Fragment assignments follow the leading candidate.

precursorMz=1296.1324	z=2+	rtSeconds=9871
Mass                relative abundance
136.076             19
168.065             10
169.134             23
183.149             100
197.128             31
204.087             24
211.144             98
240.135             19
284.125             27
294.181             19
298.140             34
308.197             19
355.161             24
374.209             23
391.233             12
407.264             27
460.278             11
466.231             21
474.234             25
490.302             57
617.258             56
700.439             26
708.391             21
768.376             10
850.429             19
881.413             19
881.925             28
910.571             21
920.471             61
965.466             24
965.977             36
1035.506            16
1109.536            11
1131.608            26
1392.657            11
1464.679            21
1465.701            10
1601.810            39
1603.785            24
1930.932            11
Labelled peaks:
y4 460.278
y6 708.391
y8 920.471
y9 1035.506
y15 1601.810
y21++ 1109.536
b2 211.144
b3 374.209
a2 183.149
int PGE 284.125
int PGEA 355.161
int PGEAFD 617.258
immonium Y 136.076
First choice: PLYPGEAFDPLGLADDPDTFAELK
Probability: 90%
Chemical formula: C120H175N25O39; Monoisotopic mass: 2590.2479 Da; Explained intensity: 45%; Bond coverage: 7 of 23; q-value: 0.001; From protein: Chlorophyll a-b binding protein, chloroplastic (D9Q98_001760, A0A9D4TV63); Location: 167-190; Organism: Chlorella vulgaris; Precursor neutral mass: 2590.250 Da; Residues the ladder does not order: P1-L2, P4-D9, P10-D15, P17-D18, T19-F20, A21-K24

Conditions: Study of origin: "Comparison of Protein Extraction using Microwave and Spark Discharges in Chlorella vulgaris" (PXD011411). Sample organism: Chlorella vulgaris. Pellets bead-homogenised in TRIS/NaCl/TCEP buffer with CHAPS rinse; acetone precipitation, TCEP reduction, iodoacetamide alkylation, trypsin digestion, C18 stage-tip desalting; nano-LC reversed-phase C18 245 min gradient on Q Exactive, DDA Top10 HCD, label-free. The sample: material: whole cells; treatment: spark discharge; extract: pellet; time: directly processed. Cleavage enzyme: trypsin. Mass spectrometer: Q Exactive. Fragmentation method: HCD.